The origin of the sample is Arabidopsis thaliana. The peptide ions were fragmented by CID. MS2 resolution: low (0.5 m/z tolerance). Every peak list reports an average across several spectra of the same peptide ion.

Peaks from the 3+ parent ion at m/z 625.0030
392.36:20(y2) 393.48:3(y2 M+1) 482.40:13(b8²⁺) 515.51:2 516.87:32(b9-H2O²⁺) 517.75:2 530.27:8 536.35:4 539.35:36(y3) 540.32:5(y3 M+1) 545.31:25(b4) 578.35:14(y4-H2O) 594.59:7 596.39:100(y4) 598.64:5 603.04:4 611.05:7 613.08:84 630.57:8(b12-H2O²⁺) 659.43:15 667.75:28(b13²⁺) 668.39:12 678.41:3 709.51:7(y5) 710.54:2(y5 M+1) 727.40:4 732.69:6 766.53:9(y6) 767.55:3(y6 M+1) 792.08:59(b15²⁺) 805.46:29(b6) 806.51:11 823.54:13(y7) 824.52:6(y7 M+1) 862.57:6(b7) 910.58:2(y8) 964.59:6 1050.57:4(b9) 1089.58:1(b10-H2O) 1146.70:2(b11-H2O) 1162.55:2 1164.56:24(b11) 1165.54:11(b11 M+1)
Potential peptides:
- (+144.10)-VEDGIFGTSGGIGFTK(+144.10) (99%)
Modified residues: an iTRAQ 4-plex tag on the N-terminus and an iTRAQ 4-plex tag on K16 | Chemical formula: C79[13C]6H133N19[15N]2O26 | Calculated mass: 1871.9873 Da | Matched intensity: 72% | Protein: Photosystem II 22 kDa protein, chloroplastic (PSBS, Q9XF91) | Residues: 72-87